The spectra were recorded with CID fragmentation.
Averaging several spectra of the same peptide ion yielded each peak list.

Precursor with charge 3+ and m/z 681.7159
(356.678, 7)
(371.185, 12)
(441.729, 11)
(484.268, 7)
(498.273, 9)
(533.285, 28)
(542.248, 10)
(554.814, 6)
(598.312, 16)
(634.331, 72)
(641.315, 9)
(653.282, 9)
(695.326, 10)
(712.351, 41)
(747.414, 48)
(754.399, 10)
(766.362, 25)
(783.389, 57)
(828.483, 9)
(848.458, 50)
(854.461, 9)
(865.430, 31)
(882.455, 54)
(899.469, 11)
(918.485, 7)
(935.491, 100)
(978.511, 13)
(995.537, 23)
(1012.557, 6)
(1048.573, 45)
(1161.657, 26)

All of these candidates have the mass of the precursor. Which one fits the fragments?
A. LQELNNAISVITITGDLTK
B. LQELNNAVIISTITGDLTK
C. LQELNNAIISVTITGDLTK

Answer B: LQELNNAVIISTITGDLTK.

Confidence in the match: high, 99%
Explained peaks: 533.285 [y5]; 634.331 [y6]; 747.414 [y7]; 848.458 [y8]; 935.491 [y9]; 1048.573 [y10]; 1161.657 [y11]; 371.185 [b3]; 484.268 [b4]; 598.312 [b5]; 712.351 [b6]; 783.389 [b7]; 882.455 [b8]; 995.537 [b9]; 695.326 [b6-17]; 766.362 [b7-17]; 865.430 [b8-17]; 978.511 [b9-17]; 854.461 [a8]